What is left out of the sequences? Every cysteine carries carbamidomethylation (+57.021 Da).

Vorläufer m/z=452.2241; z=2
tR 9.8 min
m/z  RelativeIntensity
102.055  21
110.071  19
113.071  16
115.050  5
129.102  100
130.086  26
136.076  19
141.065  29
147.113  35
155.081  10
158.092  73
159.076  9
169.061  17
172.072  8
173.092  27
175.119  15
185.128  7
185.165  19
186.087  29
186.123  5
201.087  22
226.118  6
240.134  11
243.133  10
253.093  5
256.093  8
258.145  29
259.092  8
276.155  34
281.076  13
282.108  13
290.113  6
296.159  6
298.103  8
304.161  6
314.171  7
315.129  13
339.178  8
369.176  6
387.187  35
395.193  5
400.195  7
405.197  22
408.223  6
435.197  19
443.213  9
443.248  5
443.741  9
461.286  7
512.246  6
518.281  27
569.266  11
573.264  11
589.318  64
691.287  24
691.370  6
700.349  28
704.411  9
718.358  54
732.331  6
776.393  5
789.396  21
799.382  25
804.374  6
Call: NAEALEEK
Certainty: firm
Monoisotopic mass: 902.4345 Da | Precursor mass error: -1.0 ppm | Bond coverage: 7 of 7 | Source protein: Protein diaphanous homolog 2 (DIAPH2, O60879) | Position in protein: 687-694 | Organism: Homo sapiens | Measured neutral mass: 902.434 Da | Stretches of unproven order: none
Marked peaks: {"Imm-E": 102.055, "y1-H2O": 129.102, "y1-NH3": 130.086, "y1": 147.113, "a2": 158.092, "b2-NH3": 169.061, "int. AE-CO": 173.092, "int. AL": 185.128, "b2": 186.087, "int. AE": 201.087, "int. LE": 243.133, "y2-H2O": 258.145, "int. EE": 259.092, "y2": 276.155, "int. EAL-H2O": 296.159, "b3-NH3": 298.103, "int. EAL": 314.171, "b3": 315.129, "y3-H2O": 387.187, "y3": 405.197, "int. EALE": 443.213, "y4": 518.281, "y5": 589.318, "y6-H2O": 700.349, "y6": 718.358, "y7": 789.396}

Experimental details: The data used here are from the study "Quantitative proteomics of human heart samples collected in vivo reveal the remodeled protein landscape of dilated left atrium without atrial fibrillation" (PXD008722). The material is from Homo sapiens. Conditions of this sample: material: right atrium biopsy; clinical group: mitral valve regurgitation; fraction: 3. Proteolytic enzyme: trypsin. Instrument used: Q Exactive. Fragmentation used: HCD.